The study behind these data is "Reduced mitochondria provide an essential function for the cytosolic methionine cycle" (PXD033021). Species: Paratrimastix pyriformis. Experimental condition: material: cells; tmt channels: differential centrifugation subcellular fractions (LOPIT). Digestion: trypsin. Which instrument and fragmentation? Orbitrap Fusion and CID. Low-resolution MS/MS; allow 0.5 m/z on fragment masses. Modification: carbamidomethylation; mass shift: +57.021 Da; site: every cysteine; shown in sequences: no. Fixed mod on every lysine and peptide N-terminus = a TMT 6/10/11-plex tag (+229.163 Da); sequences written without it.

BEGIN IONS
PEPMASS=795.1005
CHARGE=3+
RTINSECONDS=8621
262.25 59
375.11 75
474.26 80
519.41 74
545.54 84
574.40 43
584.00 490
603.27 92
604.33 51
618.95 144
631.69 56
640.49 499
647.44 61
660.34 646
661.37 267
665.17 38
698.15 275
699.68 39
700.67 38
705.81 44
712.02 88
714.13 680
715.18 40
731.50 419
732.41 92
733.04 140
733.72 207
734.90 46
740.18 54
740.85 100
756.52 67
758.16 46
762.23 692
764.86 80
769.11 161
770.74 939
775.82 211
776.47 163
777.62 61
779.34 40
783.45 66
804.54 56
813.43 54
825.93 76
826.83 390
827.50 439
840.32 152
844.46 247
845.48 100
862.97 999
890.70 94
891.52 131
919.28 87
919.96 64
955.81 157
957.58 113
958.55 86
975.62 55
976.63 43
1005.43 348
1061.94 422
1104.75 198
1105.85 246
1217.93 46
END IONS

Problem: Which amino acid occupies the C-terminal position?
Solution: Residue: arginine (R).

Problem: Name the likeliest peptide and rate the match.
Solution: EHAIENNEIFLLAGEVLSR, probability 99%

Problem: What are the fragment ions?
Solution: [(262.25, "y2"), (375.11, "y3"), (474.26, "y4"), (519.41, "b7^2"), (584.00, "b8^2"), (603.27, "y5"), (640.49, "b9^2"), (660.34, "y6"), (661.37, "y6 iso1"), (714.13, "b10^2"), (731.50, "y7"), (732.41, "y7 iso1"), (770.74, "b11^2"), (826.83, "b12^2"), (844.46, "y8"), (845.48, "y8 iso1"), (955.81, "b15^2"), (957.58, "y9"), (958.55, "y9 iso1"), (1005.43, "b16^2"), (1061.94, "b17^2"), (1104.75, "y10"), (1217.93, "y11")]

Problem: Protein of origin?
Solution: Histone-lysine n (PAPYR_5604, A0ABQ8UJP2), residues 123 to 141.

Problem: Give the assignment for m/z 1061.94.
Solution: m/z 1061.94 = b17^2; the first 17 residues (EHAIENNEIFLLAGEVL), charge 2+.